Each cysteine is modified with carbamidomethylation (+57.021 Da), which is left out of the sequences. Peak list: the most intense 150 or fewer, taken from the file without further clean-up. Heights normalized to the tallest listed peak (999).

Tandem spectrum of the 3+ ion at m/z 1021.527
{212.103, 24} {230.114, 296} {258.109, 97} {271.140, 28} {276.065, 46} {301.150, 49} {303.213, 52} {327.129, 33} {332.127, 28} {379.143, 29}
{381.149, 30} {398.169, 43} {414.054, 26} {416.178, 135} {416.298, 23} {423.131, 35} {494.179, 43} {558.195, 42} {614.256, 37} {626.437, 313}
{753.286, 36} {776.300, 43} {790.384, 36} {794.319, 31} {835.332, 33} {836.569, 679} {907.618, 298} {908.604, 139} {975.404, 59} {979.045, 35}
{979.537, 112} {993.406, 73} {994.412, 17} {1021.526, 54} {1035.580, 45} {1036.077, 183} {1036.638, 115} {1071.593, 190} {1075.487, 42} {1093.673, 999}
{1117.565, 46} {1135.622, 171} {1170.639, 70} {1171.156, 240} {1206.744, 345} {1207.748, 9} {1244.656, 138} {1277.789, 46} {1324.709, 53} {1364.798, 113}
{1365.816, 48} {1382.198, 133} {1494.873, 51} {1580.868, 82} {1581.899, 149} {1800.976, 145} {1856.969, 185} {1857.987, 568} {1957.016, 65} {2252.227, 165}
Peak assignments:
- y2, 303.213
- y3, 416.298
- y5, 626.437
- y7, 836.569
- y8, 907.618
- y9, 1036.638
- y10, 1093.673
- y11, 1206.744
- y12, 1277.789
- y13, 1364.798
- y15, 1580.868
- y17, 1800.976
- y18, 1857.987
- y19++, 979.045
- y20++, 1035.580
- y23++, 1170.639
- b3, 230.114
- b4, 301.150
- b5, 416.178
- b8, 794.319
- b10, 993.406
- y22-NH3, 2252.227
- b3-H2O, 212.103
- b5-H2O, 398.169
- b6-H2O, 558.195
- b8-H2O, 776.300
- b10-H2O, 975.404
- precursor+++, 1021.526
- internal-AAD, 258.109
- internal-AQA, 271.140
- internal-DC, 276.065
- internal-CFA, 379.143
- internal-DCF, 423.131
- b10 13C, 994.412
- y11 13C, 1207.748
Peptide candidates:
#1 SAAADCFAQALVGGYSESAIGEAPLPLIKR (99%)
Mods: only the fixed ones; Explained intensity: 70%; Protein match: LAA1-like C-terminal TPR repeats domain-containing protein (SMACR_01948, A0A8S8ZKV3); Location: 271-300; Species: Sordaria macrospora; Neutral mass: 3061.559 Da; Stretches of unproven order: S1-A3, C6-F7, Q9-A10, G14-Y15, S16-E17, P24-L25, P26-L27, K29-R30

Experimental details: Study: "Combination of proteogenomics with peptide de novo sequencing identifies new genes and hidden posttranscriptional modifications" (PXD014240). Taxon: Sordaria macrospora. Enzymatic digestion was performed using trypsin.